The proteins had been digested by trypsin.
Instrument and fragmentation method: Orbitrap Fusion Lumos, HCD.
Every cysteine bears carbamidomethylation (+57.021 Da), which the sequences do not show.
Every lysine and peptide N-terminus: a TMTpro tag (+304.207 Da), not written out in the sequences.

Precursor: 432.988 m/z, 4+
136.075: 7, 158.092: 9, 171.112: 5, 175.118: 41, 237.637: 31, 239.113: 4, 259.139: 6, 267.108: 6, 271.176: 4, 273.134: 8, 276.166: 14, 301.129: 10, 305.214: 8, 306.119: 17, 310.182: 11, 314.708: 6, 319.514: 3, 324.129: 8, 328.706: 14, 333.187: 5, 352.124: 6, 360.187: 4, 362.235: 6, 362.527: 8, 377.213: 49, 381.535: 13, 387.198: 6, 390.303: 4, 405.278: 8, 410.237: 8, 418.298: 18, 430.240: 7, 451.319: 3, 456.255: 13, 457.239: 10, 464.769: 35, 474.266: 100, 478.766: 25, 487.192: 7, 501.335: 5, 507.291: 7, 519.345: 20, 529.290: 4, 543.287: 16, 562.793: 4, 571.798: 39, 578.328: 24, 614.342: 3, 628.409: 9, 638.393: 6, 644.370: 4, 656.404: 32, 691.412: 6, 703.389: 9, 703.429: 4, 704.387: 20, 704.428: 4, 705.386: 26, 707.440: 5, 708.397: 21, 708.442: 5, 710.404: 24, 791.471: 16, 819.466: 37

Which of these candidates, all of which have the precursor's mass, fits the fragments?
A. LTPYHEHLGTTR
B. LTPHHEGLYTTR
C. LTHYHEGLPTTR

Answer: C
Ion matches (b and y): 5 for A, 5 for B and 18 for C.

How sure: very strong
Annotated peaks: [(474.266, "y4"), (377.213, "y3"), (175.118, "y1"), (571.798, "b7 2+"), (819.466, "b4"), (656.404, "b3"), (237.637, "y4 2+"), (478.766, "b5 2+"), (519.345, "b2"), (418.298, "b1"), (306.119, "internal HEG-H2O"), (791.471, "a4"), (543.287, "b6 2+"), (328.706, "b3 2+"), (276.166, "y2"), (456.255, "y4-H2O"), (381.535, "b7 3+"), (301.129, "internal HY"), (457.239, "y4-NH3"), (628.409, "a3"), (158.092, "y1-NH3"), (305.214, "whole tag"), (410.237, "b4 2+"), (362.527, "b6 3+"), (324.129, "internal HEG"), (273.134, "internal HY-CO"), (136.075, "Imm-Y"), (487.192, "internal YHEG"), (259.139, "y2-NH3"), (267.108, "internal HE"), (638.393, "b3-H2O"), (501.335, "b2-H2O"), (171.112, "internal GL"), (644.370, "y6"), (360.187, "y3-NH3"), (562.793, "b7-H2O 2+"), (390.303, "a1"), (239.113, "internal TH"), (319.514, "b5 3+")]